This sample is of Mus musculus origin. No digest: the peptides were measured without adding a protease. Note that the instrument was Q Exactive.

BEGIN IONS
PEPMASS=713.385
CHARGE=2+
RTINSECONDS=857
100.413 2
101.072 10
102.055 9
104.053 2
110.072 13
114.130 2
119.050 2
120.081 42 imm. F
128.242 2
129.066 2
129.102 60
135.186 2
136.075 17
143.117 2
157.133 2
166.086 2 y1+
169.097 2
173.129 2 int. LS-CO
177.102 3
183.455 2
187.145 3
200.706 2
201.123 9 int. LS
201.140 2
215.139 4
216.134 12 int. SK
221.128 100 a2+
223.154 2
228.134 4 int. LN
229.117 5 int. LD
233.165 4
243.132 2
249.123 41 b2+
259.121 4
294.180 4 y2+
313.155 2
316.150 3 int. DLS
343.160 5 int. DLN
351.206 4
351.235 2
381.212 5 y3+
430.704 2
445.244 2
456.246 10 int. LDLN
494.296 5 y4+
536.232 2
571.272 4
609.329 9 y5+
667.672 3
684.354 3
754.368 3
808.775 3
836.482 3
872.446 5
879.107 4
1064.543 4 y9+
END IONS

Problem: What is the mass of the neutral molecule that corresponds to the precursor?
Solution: 1424.755 Da. Working: subtract the proton mass 1.00728 from the m/z, then multiply by 2.

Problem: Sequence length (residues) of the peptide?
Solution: 12 residues long.

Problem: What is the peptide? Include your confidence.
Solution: TFLDLNLDLSKF
Confidence in the match: firm

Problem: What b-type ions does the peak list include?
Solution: b2.

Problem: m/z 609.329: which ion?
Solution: Ion: y5+. m/z: 609.329. Corresponds to the last 5 residues (DLSKF), charge 1+.

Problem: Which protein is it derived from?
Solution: NADH dehydrogenase [ubiquinone] flavoprotein 3, mitochondrial (Ndufv3, Q8BK30), residues 79 to 90.

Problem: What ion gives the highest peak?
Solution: The ion a2+ accounts for m/z 221.128: the first 2 residues (TF), charge 1+, minus CO.